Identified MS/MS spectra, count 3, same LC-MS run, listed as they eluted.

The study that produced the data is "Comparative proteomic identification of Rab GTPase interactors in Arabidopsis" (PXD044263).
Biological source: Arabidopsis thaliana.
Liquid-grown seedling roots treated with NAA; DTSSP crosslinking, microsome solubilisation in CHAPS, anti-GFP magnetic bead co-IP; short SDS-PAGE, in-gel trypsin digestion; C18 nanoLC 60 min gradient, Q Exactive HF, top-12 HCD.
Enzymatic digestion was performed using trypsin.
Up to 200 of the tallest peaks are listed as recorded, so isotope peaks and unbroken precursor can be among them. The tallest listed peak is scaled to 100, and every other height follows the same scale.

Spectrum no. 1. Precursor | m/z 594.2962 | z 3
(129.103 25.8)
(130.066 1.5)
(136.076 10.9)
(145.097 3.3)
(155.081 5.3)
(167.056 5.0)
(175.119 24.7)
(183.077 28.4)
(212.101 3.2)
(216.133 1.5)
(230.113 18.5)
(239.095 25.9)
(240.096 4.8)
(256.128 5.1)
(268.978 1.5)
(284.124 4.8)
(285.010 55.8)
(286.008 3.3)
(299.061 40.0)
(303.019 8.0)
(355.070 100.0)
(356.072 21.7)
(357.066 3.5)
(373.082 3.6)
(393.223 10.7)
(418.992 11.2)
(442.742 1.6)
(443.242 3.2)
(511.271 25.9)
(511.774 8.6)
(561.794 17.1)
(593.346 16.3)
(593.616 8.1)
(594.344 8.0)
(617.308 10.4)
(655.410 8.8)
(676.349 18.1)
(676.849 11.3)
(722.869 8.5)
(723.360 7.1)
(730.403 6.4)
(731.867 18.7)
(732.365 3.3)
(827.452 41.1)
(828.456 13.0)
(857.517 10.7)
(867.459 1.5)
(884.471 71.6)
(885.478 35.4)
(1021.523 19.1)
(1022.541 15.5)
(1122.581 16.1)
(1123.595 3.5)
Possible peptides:
1. [+42.0106]-SATQTQTHGPHSLAFR, almost certain, 99%
Modifications: acetylation on the N-terminus
Precursor error: +0.9 ppm
Share of listed intensity explained: 50%
Labelled peaks: 175.119 y1, 393.223 y3, 730.403 y6, 827.452 y7, 884.471 y8, 442.742 y8++, 1021.523 y9, 511.271 y9++, 1122.581 y10, 561.794 y10++, 676.349 y12++, 867.459 y8-NH3, 617.308 y11-NH3++, 731.867 y13-NH3++, 183.077 b2-H2O, 284.124 b3-H2O, 155.081 internal GP, 212.101 internal TQ-H2O, 230.113 internal TQ, 511.774 y9++ isotope, 676.849 y12++ isotope, 732.365 y13-NH3++ isotope, 828.456 y7 isotope, 885.478 y8 isotope

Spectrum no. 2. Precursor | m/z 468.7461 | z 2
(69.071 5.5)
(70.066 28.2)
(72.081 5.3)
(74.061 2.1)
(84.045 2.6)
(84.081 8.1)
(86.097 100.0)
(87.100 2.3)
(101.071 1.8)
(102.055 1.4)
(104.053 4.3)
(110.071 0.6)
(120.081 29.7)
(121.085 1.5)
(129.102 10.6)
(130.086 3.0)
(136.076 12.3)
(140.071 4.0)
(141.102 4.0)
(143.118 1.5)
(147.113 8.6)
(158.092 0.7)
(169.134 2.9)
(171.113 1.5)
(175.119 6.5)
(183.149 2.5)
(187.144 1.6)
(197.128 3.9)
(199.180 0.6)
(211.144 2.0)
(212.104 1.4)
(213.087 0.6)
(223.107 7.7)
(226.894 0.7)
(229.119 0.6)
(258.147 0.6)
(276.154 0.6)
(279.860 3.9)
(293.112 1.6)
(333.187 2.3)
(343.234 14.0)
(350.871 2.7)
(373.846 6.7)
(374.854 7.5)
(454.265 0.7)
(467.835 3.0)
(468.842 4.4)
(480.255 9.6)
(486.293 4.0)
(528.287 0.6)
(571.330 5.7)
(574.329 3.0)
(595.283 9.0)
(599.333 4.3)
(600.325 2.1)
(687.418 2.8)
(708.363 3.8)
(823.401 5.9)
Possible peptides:
1. IDLDFWK, almost certain, 99%
Modifications: none
Precursor error: +2.5 ppm
Share of listed intensity explained: 53%
Labelled peaks: 147.113 y1, 333.187 y2, 480.255 y3, 595.283 y4, 708.363 y5, 823.401 y6, 229.119 b2, 129.102 y1-H2O, 130.086 y1-NH3, 84.081 Imm-K-NH3, 86.097 Imm-L/I, 120.081 Imm-F, 87.100 Imm-L/I isotope, 121.085 Imm-F isotope

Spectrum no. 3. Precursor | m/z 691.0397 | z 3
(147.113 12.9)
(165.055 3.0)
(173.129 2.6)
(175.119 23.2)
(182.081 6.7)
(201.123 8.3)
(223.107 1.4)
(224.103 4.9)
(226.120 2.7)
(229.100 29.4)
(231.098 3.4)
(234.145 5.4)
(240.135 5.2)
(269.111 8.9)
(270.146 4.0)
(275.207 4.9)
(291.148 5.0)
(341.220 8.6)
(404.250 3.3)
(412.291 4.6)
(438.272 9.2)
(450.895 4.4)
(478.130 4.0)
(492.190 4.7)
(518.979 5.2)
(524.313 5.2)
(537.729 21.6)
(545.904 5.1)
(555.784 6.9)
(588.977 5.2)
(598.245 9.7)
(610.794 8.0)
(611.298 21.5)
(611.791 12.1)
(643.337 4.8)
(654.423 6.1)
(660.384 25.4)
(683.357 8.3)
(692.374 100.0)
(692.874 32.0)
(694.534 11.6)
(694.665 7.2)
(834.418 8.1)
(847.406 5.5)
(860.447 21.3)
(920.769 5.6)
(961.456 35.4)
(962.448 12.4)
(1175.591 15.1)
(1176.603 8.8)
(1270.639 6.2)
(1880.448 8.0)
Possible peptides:
1. KLVAELNQTLNNAEEEKK, highly likely, 90%
Modifications: none
Precursor error: +0.8 ppm
Share of listed intensity explained: 17%
Labelled peaks: 147.113 y1, 275.207 y2, 404.250 y3, 847.406 y7, 961.456 y8, 1175.591 y10, 412.291 b4, 654.423 b6, 524.313 b5-NH3, 1176.603 y10 isotope